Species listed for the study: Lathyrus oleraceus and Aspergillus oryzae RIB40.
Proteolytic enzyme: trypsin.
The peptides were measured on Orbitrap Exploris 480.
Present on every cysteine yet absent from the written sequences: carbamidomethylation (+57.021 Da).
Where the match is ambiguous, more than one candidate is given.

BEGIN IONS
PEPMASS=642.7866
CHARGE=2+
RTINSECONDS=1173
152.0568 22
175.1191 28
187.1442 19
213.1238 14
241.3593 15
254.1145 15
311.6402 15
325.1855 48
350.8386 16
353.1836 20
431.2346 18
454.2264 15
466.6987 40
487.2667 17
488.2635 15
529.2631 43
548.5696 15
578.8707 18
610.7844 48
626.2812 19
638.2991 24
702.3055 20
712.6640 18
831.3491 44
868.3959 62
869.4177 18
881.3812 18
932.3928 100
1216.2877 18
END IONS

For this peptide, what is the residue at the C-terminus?
Arginine, R.

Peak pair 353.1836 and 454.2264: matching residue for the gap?
The spacing of 101.0428 matches threonine (T), whose residue mass is 101.0477.

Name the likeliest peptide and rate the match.
[Gln->pyro-Glu]-QAAVTEEM[Oxidation]HNR (confidence 99%)

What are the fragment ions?
y7 = 932.3928, y7-CH4SO = 868.3959, a4 = 325.1855, prec-CH4SO(2+) = 610.7844, y6 = 831.3491, y7(2+) = 466.6987, y1 = 175.1191, y5-CH4SO = 638.2991, b4 = 353.1836, y5 = 702.3055, b5 = 454.2264, b3 = 254.1145

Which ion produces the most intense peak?
m/z 932.3928: y7, the last 7 residues (TEEMHNR), charge 1+.

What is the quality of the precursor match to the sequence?
The expected m/z is 642.7855, making the error +1.7 ppm.

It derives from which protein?
5-methyltetrahydropteroyltriglutamate--homocysteine S-methyltransferase (AO090023000837, Q2UGH7, Aspergillus oryzae), residues 413 to 423.